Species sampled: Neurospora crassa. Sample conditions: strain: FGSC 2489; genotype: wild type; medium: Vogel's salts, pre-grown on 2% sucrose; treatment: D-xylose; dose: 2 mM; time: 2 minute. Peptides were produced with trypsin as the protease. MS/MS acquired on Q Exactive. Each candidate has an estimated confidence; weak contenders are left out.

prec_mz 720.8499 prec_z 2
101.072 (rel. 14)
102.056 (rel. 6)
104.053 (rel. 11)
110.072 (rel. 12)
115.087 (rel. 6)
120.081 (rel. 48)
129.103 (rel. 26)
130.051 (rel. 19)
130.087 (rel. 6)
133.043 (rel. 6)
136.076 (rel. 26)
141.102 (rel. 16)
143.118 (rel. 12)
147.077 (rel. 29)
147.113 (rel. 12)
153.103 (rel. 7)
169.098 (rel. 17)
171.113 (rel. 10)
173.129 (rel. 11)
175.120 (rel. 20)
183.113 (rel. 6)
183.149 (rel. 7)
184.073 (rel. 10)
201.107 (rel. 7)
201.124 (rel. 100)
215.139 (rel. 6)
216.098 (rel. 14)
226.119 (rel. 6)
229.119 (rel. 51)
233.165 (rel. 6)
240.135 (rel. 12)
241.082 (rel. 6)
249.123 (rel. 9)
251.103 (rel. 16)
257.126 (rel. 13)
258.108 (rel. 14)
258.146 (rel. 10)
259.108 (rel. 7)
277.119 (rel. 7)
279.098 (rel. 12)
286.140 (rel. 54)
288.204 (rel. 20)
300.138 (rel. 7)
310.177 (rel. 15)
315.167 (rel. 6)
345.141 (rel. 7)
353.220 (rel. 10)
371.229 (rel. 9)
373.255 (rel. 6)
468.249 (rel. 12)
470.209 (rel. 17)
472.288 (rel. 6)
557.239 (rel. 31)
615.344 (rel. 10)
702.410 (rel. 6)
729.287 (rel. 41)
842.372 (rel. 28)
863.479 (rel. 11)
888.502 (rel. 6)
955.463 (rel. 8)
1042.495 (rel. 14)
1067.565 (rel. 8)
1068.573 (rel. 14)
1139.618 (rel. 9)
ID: DIGLSLIGDSC[+57.0215]YK [strong, 90%]
Elemental formula: C62H101N15O22S
Error: -7.9 ppm
Share of listed intensity explained: 49%
Backbone bonds with an ion: 10 of 12
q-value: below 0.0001
Neutral mass: 1439.685 Da
Order not fixed by the main ion series: D1-I2, G8-D9
Marked peaks: y1 (147.113), y2 (310.177), y3 (470.209), y4 (557.239), y6 (729.287), y7 (842.372), y8 (955.463), y9 (1042.495), b2 (229.119), b3 (286.140), y1-H2O (129.103), y1-NH3 (130.087), b5-H2O (468.249), a2 (201.124), a3 (258.146), IG-CO internal (143.118), IG internal (171.113), IGLS internal (371.229), immonium C(cam) (133.043), immonium Y (136.076)